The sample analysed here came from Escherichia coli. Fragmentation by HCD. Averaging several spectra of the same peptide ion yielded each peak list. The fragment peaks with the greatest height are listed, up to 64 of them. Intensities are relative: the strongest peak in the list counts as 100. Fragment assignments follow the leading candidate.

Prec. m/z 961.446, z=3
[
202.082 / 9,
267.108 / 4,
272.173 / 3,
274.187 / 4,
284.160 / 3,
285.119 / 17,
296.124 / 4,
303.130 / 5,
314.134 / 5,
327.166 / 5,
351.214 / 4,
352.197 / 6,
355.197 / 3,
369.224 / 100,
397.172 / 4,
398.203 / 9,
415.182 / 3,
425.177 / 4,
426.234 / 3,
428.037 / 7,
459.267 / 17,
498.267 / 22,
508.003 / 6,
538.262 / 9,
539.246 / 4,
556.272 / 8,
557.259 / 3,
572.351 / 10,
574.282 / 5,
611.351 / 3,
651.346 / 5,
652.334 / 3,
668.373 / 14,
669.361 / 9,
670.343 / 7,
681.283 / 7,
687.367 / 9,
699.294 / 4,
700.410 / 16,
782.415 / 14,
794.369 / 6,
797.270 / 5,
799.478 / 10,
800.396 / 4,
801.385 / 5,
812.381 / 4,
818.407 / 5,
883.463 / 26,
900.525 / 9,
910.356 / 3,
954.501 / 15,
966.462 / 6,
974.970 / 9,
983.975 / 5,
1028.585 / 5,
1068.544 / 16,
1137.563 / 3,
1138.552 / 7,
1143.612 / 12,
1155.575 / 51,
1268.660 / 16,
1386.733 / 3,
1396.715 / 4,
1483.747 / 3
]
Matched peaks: 272.173 y2 +PR | 369.224 y3 +P | 498.267 y4 +E | 611.351 y5 +I | 668.373 y6 +G | 782.415 y7 +N | 883.463 y8 +T | 954.501 y9 +A | 1068.544 y10 +N | 1155.575 y11 +S | 1268.660 y12 +I | 1396.715 y13 +Q | 1483.747 y14 +S | 202.082 b2 +NS | 303.130 b3 +T | 574.282 b6 +LSA | 687.367 b7 +L | 818.407 b8 +M | 351.214 y3-H2O | 352.197 y3-NH3 | 651.346 y6-NH3 | 1137.563 y11-H2O | 1138.552 y11-NH3 | 983.975 y19-H3PO4²⁺ | 285.119 b3-H2O | 398.203 b4-H2O | 556.272 b6-H2O | 557.259 b6-NH3 | 669.361 b7-H2O | 670.343 b7-NH3 | 800.396 b8-H2O | 801.385 b8-NH3 | 296.124 int. PSE-H2O | 314.134 int. PSE | 415.182 int. PSET
Leading candidate: NSTLSALMPSETS[Phospho]SQISNATNGIEPPR, 40% / NSTLSALMPSET[Phospho]SSQISNATNGIEPPR, 30% / NSTLSALMPS[Phospho]ETSSQISNATNGIEPPR, 10% / NSTLSALMPSETSS[Phospho]QISNATNGIEPPR, 10%
Positional isomers that this scan does not fully resolve.
Protein match: Ribonucleoside-diphosphate reductase 1 subunit alpha (nrdA, P00452) | Residues: 613-639